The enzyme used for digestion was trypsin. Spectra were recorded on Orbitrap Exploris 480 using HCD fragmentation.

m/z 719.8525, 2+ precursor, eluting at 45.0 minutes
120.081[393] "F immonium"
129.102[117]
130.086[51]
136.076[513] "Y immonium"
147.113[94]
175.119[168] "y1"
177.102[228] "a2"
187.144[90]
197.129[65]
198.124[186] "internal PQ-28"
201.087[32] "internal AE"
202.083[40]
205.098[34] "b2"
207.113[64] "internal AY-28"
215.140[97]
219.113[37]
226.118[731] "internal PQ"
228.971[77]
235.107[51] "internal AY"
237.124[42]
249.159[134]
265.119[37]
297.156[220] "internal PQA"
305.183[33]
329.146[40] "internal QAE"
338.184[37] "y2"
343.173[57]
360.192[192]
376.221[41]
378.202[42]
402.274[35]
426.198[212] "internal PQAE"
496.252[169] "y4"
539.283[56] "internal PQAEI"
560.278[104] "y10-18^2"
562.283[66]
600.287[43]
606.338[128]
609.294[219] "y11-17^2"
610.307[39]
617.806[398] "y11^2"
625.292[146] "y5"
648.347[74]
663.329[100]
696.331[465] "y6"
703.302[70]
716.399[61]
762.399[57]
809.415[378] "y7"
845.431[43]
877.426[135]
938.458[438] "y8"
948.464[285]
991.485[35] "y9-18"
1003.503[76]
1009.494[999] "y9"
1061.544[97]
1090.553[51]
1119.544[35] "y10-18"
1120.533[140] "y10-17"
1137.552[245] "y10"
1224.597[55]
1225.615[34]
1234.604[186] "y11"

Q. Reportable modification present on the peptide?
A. No.

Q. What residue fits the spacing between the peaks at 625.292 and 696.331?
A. That is a gap of 71.039, so it matches alanine (A) (residue mass 71.037).

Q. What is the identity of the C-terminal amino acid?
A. Residue: arginine (R).

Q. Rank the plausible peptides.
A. GFPQAEIAESAYR
Confidence: firm

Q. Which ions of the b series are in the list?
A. b2.

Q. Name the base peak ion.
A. It is y9 at m/z 1009.494: the last 9 residues (AEIAESAYR), charge 1+.